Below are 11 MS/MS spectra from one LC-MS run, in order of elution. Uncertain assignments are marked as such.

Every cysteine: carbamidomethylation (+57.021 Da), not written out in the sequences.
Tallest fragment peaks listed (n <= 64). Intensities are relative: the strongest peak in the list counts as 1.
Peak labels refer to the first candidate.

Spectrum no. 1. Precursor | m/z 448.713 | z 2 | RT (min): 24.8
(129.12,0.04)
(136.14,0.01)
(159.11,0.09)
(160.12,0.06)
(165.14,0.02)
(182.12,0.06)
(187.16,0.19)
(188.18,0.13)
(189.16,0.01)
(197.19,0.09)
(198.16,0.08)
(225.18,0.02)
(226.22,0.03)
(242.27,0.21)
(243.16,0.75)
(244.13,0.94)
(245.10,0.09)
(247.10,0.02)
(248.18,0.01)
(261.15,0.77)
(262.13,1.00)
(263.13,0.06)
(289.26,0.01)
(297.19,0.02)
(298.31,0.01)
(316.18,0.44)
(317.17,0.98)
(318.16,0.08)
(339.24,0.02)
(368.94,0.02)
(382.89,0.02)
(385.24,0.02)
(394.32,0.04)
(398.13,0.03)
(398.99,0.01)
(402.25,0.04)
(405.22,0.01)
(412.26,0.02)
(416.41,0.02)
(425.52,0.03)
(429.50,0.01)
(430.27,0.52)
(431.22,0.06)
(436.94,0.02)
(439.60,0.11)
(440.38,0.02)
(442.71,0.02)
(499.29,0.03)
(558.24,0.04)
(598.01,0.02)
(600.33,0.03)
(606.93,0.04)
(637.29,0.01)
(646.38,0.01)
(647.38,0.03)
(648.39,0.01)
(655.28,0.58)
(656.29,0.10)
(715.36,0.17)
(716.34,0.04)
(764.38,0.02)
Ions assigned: y1 +Y 182.12, y2 +D 297.19, y3 +T 398.13, y4 +C 558.24, y5 +P 655.28, b2 +KI 242.27, b4 +PC 499.29, b5 +T 600.33, b6 +D 715.36, prec-H2O^2 439.60, y3+i 398.99, y5+i 656.29, b6+i 716.34
Plausible peptides:
1. KIPCTDY - 0.90
Modifications: only the fixed ones | Taxon: Homo sapiens

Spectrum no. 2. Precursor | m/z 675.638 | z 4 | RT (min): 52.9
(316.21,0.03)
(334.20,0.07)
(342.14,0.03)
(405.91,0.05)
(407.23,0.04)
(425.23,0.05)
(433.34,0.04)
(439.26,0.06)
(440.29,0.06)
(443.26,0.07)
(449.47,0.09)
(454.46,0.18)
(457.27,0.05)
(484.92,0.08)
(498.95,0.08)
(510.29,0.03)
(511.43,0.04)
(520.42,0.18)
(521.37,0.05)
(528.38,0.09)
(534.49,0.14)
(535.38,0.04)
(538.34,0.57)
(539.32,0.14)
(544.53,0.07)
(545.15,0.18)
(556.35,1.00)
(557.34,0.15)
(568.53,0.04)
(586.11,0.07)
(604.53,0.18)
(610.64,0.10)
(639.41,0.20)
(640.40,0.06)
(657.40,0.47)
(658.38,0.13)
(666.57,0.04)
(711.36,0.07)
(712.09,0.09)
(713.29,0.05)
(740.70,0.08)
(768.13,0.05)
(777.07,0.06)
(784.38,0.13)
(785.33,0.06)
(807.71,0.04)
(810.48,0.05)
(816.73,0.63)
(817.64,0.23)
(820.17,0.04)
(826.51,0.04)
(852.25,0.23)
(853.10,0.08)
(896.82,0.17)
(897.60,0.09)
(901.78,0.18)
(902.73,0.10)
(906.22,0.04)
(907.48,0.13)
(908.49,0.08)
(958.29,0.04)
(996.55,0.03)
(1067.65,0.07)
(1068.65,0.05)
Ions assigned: y7 810.48, y8 +P 907.48, y8^2 454.46, y11^2 +SPK 610.64, y13^2 +SD 711.36, y14^2 +I 768.13, y15^2 +P 816.73, y16^2 +A 852.25, y17^2 +V 901.78, y18^2 +I 958.29, b6 784.38, b7^2 +I 449.47, b8 +V 996.55, b9 +A 1067.65, b9^2 534.49, b13^2 740.70, b16^2 +SPK 896.82, b4-NH3 510.29, b6+i 785.33, y8+i 908.49, b9+i 1068.65
Plausible peptides:
1. LQEREKIVAPISDSPKPPPQRVTL with an M+1 precursor - 0.99
Modifications: none | Taxon: Homo sapiens

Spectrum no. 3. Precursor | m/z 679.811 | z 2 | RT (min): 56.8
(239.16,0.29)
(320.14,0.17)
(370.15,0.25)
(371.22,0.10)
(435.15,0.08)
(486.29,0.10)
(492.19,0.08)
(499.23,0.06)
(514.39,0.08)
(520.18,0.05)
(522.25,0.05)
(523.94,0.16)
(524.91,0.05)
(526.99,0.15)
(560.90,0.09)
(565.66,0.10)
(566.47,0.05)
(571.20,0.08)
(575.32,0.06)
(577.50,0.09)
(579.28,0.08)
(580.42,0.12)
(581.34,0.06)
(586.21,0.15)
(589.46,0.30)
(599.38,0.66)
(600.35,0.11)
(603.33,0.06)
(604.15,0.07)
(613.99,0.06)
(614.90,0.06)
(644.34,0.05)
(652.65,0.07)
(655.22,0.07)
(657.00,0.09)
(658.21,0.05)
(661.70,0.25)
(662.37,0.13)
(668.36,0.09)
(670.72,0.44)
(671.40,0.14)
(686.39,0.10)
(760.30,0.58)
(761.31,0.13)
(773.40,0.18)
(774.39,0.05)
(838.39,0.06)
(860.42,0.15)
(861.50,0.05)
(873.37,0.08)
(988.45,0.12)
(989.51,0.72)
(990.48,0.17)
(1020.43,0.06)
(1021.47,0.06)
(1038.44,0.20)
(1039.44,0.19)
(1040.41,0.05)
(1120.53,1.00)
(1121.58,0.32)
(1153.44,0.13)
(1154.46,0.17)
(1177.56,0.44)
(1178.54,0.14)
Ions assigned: y2 +GY 239.16, y3 +M 370.15, y4 +E 499.23, y5 +S 586.21, y7 +SS 760.30, y8 +L 873.37, y9 +N(+0.98) 988.45, b3 +KLE 371.22, b4 +N(+0.98) 486.29, b5 +L 599.38, b6 +S 686.39, b7 +S 773.40, b8 +S 860.42, b9 +E 989.51, b10 +M 1120.53, b10^2 560.90, b11 +G 1177.56, b11^2 589.46, y6-H2O 655.22, b6-H2O 668.36, prec-H2O^2 670.72, b5+i 600.35, y7+i 761.31, b7+i 774.39, b8+i 861.50, b9+i 990.48, b10+i 1121.58, b11+i 1178.54
Plausible peptides:
1. KLEN(+0.98)LSSSEMGY - 0.98
Modifications: deamidation on N4 | Taxon: Homo sapiens

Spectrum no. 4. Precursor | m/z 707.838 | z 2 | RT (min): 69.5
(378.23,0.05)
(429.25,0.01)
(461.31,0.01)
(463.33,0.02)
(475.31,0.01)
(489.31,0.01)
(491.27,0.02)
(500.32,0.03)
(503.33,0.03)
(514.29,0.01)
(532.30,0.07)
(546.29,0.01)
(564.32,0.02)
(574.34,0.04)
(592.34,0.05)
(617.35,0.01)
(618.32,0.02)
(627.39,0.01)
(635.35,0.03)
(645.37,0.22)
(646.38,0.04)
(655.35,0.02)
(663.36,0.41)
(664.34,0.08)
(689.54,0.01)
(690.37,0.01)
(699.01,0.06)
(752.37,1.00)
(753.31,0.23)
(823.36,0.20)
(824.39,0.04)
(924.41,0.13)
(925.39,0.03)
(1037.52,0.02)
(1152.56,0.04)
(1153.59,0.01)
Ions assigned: y3 +CHL 429.25, y5 +PE 655.35, y6 +P 752.37, y7 +A 823.36, y8 +T 924.41, y9 +L 1037.52, y10 +N(+0.98) 1152.56, b3 +VYN(+0.98) 378.23, b4 +L 491.27, b5 +T 592.34, b6 +A 663.36, b5-H2O 574.34, b6-H2O 645.37, a5 564.32, a6 635.35, prec-H2O^2 699.01, b6+i 664.34, y6+i 753.31, y7+i 824.39, y8+i 925.39, y10+i 1153.59
Plausible peptides:
1. VYN(+0.98)LTAPPECHL - 0.98
Modifications: deamidation on N3 | Taxon: Homo sapiens

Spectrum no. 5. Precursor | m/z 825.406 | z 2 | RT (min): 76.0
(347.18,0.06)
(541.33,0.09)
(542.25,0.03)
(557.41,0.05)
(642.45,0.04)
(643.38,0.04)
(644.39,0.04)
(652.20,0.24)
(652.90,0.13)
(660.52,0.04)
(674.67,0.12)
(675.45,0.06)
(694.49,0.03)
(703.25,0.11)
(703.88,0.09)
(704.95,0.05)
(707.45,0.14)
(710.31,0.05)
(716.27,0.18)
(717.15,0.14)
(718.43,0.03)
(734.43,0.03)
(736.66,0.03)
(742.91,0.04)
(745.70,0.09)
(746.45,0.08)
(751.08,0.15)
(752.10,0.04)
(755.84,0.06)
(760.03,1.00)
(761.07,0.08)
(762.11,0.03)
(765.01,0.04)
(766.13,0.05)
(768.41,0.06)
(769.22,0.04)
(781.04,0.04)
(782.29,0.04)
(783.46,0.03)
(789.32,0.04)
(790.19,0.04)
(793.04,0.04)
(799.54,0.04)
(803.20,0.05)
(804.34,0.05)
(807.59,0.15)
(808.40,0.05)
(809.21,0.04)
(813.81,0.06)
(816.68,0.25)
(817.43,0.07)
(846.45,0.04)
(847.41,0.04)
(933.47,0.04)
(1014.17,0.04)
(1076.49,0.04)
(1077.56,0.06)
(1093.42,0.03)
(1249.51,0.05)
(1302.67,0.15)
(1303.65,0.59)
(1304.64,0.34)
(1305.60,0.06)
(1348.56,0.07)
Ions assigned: y5 557.41, y7 +EC 846.45, y11 1302.67, y11^2 652.20, y12^2 +Q(+0.98) 716.27, b8 933.47, b9 +C 1093.42, b10 +R 1249.51, b11 +V 1348.56, b12^2 +G 703.25, b13^2 +I 760.03, y12-H2O^2 707.45, b13-H2O^2 751.08, prec-H2O^2 816.68
Plausible peptides:
1. AFQ(+0.98)PETEECRVGIL - 0.75
2. AFQPETEECRVGIL with an M+1 precursor - 0.15
The 1 Da shift has two readings: isotope or deamidation.
Taxon: Homo sapiens

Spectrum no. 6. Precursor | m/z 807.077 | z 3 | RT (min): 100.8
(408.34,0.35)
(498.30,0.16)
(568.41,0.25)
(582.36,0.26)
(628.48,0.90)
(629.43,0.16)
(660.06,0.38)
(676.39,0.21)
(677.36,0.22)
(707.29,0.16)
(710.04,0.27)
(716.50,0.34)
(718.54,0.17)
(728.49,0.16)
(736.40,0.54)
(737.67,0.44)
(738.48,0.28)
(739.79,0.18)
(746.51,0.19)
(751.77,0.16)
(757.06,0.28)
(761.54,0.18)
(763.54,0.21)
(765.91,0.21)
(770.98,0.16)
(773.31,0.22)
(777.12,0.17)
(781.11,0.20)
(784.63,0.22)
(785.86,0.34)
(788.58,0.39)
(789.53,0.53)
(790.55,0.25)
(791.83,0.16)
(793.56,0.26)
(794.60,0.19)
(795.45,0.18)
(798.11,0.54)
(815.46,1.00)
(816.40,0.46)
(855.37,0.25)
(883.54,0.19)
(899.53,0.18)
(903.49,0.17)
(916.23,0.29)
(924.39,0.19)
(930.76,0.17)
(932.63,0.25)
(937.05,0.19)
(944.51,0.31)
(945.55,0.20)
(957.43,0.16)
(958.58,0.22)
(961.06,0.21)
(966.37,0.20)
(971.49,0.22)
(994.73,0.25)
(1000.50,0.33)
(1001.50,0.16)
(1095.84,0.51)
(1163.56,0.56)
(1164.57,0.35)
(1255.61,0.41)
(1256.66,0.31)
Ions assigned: y4 498.30, y6 +GY 718.54, y7 +P 815.46, y7^2 408.34, y8 +E 944.51, y11 +PDV 1255.61, y11^2 628.48, y12^2 +Y 710.04, y17^2 994.73, b7 773.31, b9 +QV 1000.50, b10 +Y 1163.56, b10^2 582.36, b13^2 +PDV 737.67, b17^2 961.06, b19^2 +LR 1095.84, b14-H2O^2 793.56, y7+i 816.40, y8+i 945.55, b9+i 1001.50, b10+i 1164.57, y11+i 1256.66
Plausible peptides:
1. MEGIEGRQVYPDVEPGYLRPL with an M+1 precursor - 0.90
Modifications: none | Taxon: Homo sapiens

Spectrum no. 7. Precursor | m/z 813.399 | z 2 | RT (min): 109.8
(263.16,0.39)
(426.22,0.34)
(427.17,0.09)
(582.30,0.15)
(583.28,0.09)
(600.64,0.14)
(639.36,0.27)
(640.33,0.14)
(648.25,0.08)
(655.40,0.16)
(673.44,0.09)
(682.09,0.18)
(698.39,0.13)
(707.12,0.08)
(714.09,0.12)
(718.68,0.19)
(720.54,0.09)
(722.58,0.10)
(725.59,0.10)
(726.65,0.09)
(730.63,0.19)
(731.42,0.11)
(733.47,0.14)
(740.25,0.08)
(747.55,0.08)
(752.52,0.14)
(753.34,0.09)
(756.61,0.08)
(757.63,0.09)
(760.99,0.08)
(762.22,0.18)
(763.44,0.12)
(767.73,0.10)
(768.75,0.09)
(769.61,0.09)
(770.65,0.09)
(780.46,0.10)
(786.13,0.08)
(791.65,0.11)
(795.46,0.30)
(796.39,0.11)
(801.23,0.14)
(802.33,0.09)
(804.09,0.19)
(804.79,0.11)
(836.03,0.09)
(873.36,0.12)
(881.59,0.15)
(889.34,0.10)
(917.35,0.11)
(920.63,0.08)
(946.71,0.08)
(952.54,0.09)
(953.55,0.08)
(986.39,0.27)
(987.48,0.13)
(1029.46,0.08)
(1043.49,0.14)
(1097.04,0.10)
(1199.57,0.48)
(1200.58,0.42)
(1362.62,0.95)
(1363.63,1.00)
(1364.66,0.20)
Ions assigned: y2 +PF 263.16, y3 +Y 426.22, y4 +R 582.30, y5 +G 639.36, y6 +I 752.52, y7 +E 881.59, y8 +A 952.54, b6 673.44, b8 +AE 873.36, b9 +I 986.39, b10 +G 1043.49, b11 +R 1199.57, b12 +Y 1362.62, b6-H2O 655.40, prec-H2O^2 804.09, y3+i 427.17, y5+i 640.33, b9+i 987.48, b11+i 1200.58, b12+i 1363.63
Plausible peptides:
1. TAEELEAEIGRYPF with an M+1 precursor - 0.99
Modifications: none | Taxon: Homo sapiens

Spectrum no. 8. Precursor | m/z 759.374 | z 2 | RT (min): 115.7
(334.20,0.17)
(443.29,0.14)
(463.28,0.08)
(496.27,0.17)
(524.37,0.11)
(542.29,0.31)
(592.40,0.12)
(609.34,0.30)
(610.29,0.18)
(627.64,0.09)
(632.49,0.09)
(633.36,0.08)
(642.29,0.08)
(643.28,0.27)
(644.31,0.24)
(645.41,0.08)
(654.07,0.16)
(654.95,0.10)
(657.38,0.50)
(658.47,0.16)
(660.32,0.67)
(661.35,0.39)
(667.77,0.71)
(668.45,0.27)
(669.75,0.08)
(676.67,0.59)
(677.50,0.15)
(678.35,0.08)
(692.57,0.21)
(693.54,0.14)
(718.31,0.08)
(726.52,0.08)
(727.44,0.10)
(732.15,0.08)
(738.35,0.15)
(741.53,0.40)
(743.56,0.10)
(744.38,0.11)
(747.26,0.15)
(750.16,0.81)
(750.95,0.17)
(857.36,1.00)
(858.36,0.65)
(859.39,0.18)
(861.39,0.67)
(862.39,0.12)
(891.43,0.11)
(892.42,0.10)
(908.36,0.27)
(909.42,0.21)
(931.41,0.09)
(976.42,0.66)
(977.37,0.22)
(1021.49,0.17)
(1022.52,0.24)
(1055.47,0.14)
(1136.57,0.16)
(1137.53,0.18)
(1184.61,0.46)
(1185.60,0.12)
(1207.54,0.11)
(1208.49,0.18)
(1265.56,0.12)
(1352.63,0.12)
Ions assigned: y4 463.28, y5 +E 592.40, y8 +PGD 861.39, y9 +D 976.42, b4 443.29, b5 +V 542.29, b6 +D 657.38, b10 1055.47, b13 +PTV 1352.63, b5-H2O 524.37, b9-H2O 908.36, prec-H2O^2 750.16, b6+i 658.47, y8+i 862.39, y9+i 977.37
Plausible peptides:
1. TVEIVDPGDEPTVF - 0.90
Modifications: none | Taxon: Homo sapiens

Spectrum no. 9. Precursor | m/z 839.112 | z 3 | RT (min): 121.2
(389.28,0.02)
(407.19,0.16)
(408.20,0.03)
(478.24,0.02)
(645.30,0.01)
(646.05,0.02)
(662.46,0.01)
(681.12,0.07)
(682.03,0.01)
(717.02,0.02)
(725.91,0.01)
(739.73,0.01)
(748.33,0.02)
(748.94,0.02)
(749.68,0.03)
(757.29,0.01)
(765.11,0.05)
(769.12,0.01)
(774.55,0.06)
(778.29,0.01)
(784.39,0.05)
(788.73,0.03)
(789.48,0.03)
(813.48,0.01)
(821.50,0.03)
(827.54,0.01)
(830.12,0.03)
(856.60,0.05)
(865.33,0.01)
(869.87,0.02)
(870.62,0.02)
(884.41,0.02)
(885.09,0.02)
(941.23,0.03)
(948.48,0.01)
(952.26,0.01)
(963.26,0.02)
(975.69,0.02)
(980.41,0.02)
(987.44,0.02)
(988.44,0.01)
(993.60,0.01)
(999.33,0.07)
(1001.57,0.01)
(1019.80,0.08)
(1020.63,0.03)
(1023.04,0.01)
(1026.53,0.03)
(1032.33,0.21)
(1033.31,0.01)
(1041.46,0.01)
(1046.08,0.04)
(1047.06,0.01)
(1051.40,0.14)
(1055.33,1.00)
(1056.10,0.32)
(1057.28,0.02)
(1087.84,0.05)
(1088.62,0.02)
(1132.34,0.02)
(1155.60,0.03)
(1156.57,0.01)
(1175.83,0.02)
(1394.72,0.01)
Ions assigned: y4 407.19, y10 987.44, y12 +PA 1155.60, y23^2 1087.84, b14^2 681.12, b16^2 +PA 765.11, b20^2 963.26, b21^2 +L 1019.80, b22^2 +A 1055.33, b22-H2O^2 1046.08, y4+i 408.20, y10+i 988.44, y12+i 1156.57
Plausible peptides:
1. IDLPGLGHSKEAAAPAPIGELAPGSF - 0.90
Modifications: none | Taxon: Homo sapiens

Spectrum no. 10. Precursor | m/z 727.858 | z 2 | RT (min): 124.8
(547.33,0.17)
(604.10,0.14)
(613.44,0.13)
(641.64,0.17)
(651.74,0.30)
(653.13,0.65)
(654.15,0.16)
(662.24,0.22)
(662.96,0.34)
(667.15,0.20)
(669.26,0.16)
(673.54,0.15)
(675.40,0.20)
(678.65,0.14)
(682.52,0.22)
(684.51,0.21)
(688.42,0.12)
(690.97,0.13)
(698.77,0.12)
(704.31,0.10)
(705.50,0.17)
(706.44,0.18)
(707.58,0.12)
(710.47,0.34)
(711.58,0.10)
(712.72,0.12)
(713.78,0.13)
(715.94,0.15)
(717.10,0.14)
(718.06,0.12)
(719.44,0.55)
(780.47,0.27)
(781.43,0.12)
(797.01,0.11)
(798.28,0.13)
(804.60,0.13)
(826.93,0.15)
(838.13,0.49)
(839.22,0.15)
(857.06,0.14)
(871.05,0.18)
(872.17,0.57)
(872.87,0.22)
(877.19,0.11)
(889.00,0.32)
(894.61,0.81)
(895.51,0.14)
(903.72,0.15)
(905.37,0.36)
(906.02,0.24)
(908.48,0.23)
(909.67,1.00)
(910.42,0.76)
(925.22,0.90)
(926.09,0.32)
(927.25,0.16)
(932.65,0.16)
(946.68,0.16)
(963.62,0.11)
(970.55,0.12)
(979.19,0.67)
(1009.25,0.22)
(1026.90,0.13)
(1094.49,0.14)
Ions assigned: y4 547.33, y5 +Q 675.40, b7 780.47, b8 +Q 908.48, b9 +W 1094.49, b7+i 781.43
Plausible peptides:
1. AHFPLDVQWNDL - 0.45

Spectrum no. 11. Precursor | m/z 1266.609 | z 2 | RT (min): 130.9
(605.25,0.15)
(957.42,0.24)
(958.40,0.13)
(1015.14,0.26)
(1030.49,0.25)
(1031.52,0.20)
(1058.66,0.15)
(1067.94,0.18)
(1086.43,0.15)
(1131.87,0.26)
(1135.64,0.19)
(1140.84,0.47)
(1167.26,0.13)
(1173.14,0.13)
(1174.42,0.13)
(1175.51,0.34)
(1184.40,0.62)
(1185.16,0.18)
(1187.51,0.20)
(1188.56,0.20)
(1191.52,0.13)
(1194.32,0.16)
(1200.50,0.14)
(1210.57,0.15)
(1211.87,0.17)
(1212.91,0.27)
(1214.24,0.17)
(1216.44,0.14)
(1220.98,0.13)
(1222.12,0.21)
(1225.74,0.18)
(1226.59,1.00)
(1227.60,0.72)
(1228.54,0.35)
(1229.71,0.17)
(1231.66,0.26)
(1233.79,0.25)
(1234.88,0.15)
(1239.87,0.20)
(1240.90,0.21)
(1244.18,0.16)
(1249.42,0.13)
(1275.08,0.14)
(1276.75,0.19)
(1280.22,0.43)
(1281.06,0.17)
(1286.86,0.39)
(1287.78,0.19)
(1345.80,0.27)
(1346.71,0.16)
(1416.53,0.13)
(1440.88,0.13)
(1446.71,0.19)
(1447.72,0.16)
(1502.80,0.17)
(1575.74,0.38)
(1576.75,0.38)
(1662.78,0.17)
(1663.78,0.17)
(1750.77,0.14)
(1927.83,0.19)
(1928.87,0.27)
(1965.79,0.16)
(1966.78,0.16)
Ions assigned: y9 957.42, y10 +E 1086.43, y11 +T 1187.51, y14 +SN(+0.98)L 1502.80, y18 1927.83, y19^2 +T 1015.14, y21^2 +QI 1135.64, b5 605.25, b9 1030.49, b12 +SN(+0.98)L 1345.80, b13 +T 1446.71, b14 +E 1575.74, b15 +S 1662.78, b18 +SSE 1965.79, b21^2 +SVQ 1140.84, b22^2 +S 1184.40, y9+i 958.40, b9+i 1031.52, b12+i 1346.71, b13+i 1447.72, b14+i 1576.75, b15+i 1663.78, y18+i 1928.87, b18+i 1966.78
Plausible peptides:
1. DFQITPKTVSN(+0.98)LTESSSESVQSF - 0.85
Modifications: deamidation on N11 | Taxon: Homo sapiens

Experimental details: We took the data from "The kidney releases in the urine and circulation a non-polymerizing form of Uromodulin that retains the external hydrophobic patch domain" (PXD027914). The biological material was derived from Homo sapiens. Recorded for this sample: method: Orbitrap Fusion Lumos, chymotrypsin digest, CID. Proteins were subjected to digestion with chymotrypsin. Fragmentation was done with CID. Fragment m/z values are accurate only to about 0.5.